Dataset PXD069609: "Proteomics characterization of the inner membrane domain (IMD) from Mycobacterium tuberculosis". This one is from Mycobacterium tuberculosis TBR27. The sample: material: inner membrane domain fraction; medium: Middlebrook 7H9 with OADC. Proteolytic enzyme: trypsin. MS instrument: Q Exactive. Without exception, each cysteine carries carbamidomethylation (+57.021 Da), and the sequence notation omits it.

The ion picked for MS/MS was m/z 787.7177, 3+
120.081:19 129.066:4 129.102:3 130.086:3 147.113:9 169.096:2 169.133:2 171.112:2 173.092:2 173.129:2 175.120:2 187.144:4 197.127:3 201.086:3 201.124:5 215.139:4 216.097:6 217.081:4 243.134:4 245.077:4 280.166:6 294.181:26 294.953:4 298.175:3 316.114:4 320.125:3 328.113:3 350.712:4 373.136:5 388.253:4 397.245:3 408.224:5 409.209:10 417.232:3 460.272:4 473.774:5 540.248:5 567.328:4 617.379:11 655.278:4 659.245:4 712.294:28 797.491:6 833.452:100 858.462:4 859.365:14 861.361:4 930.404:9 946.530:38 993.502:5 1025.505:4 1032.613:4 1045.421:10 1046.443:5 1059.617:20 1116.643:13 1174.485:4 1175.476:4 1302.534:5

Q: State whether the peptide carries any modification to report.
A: No, nothing to report.

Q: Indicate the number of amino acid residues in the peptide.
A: Peptide length = 21 residues.

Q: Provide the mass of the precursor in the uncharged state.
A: Take the m/z, subtract 1.00728, multiply what remains by 3, and you get 2360.131 Da.

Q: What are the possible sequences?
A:
1. RFVTLTDILGAEDAFGDMDFK 0.99

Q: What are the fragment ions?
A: 120.081 is imm(F), 129.066 is GA internal, 129.102 is y1-H2O, 130.086 is y1-NH3, 147.113 is y1, 171.112 is LG internal, 173.092 is AE-CO internal, 173.129 is VT-CO internal, 187.144 is TL-CO internal, 197.127 is TL-H2O internal, 201.086 is AE internal, 201.124 is VT internal, 215.139 is TL internal, 217.081 is TD internal, 245.077 is ED internal, 294.181 is y2, 316.114 is AED internal, 320.125 is FGD internal, 350.712 is b6-H2O^2, 373.136 is GAED internal, 408.224 is b7-H2O^2, 409.209 is y3, 417.232 is b7^2, 473.774 is b8^2, 540.248 is y4, 617.379 is b5, 655.278 is y5, 712.294 is y6, 833.452 is b7, 859.365 is y7, 930.404 is y8, 946.530 is b8, 1045.421 is y9, 1059.617 is b9, 1116.643 is b10, 1174.485 is y10, 1175.476 is y10 iso1, 1302.534 is y12

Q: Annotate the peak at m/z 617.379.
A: m/z 617.379 is labelled b5, which refers to the first 5 residues (RFVTL), charge 1+.

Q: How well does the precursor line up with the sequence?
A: From the calculated m/z, 787.7192, an error of -1.9 ppm follows.

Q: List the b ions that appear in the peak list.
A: b5, b7, b8, b9 and b10.